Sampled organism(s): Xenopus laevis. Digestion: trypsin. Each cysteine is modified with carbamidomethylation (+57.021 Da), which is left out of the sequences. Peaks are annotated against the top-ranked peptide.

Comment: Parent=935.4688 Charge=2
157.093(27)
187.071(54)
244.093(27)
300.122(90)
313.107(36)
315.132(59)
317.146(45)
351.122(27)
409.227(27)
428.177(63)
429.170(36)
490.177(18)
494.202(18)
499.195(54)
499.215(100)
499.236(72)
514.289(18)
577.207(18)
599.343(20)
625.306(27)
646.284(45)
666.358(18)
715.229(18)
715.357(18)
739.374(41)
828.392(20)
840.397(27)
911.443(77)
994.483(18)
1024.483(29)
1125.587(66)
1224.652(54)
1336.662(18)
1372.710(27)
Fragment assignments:
| m/z | ion |
|---|---|
| 157.093 | a2 |
| 187.071 | internal-AD |
| 244.093 | internal-DQ |
| 300.122 | b3 |
| 315.132 | internal-ADQ |
| 428.177 | b4 |
| 499.215 | b5 |
| 625.306 | y5 |
| 646.284 | b6 |
| 739.374 | y6 |
| 828.392 | b8-H2O |
| 840.397 | y7 |
| 911.443 | y8 |
| 1125.587 | y10 |
| 1224.652 | y11 |
Sequences that fit:
1. (+42.01)-AADQAFVTLATNDTYVK | 99%
Elemental formula: C83H128N20O29
Precursor error: +4.0 ppm
Explained intensity: 59%
Observed mass: 1868.923 Da
Residues whose order the peaks leave open: A1-D3, T8-L9, D13-K17